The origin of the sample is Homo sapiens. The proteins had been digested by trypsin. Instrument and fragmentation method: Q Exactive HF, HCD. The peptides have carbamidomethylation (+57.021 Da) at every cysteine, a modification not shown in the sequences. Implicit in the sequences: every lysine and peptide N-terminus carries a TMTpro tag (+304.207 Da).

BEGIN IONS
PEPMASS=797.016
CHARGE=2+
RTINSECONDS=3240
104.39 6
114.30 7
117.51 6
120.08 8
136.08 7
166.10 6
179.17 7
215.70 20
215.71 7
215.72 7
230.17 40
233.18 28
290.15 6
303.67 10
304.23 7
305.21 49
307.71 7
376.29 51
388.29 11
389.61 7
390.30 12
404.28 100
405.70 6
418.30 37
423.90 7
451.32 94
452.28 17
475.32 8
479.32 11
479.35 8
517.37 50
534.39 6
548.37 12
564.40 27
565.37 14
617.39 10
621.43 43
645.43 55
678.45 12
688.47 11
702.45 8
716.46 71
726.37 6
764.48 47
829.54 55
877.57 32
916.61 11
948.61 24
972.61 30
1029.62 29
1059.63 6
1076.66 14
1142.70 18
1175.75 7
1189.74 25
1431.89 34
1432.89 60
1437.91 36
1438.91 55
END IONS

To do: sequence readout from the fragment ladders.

The precursor has m/z 797.016 and charge 2+, which gives a neutral mass of 1592.017 Da.

Here is the y series, read from the C-terminus and starting from water plus a proton (19.018):
y1 451.32: +432.30 = K(+304.21)
y2 564.40: +113.08 = L/I
y3 621.43: +57.03 = G
y4 764.48: +143.05 = E(+14.02)
y5 877.57: +113.09 = L/I
y6 948.61: +71.04 = A
y7 1076.66: +128.05 = Q
y8 1189.74: +113.08 = L/I
Beyond the last y ion, up to the whole peptide (MH+): 403.28 = V with the terminal +304.21

b series, N-terminal residue first, counted from a proton (1.007):
b1 404.28: +403.27 = V with the terminal +304.21
b2 517.37: +113.09 = L/I
b3 645.43: +128.06 = Q
b4 716.46: +71.03 = A
b5 829.54: +113.08 = L/I
b6 972.61: +143.07 = E(+14.02)
b7 1029.62: +57.01 = G
b8 1142.70: +113.08 = L/I
From the final b ion to the whole peptide (MH+ minus water): 432.31 = K(+304.21)

Result: VLQALE[Methyl]GLK, 1592.016 Da (calculated). The steps do not tell L from I, so the letters chosen there are not shown by the ladders.

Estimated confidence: 0.90
Peak identities: 451.32 [y1] | 564.40 [y2] | 621.43 [y3] | 764.48 [y4] | 877.57 [y5] | 948.61 [y6] | 1076.66 [y7] | 1189.74 [y8] | 404.28 [b1] | 517.37 [b2] | 645.43 [b3] | 716.46 [b4] | 829.54 [b5] | 972.61 [b6] | 1029.62 [b7] | 1142.70 [b8] | 1059.63 [y7-NH3] | 376.29 [a1] | 688.47 [a4] | 305.21 [whole tag]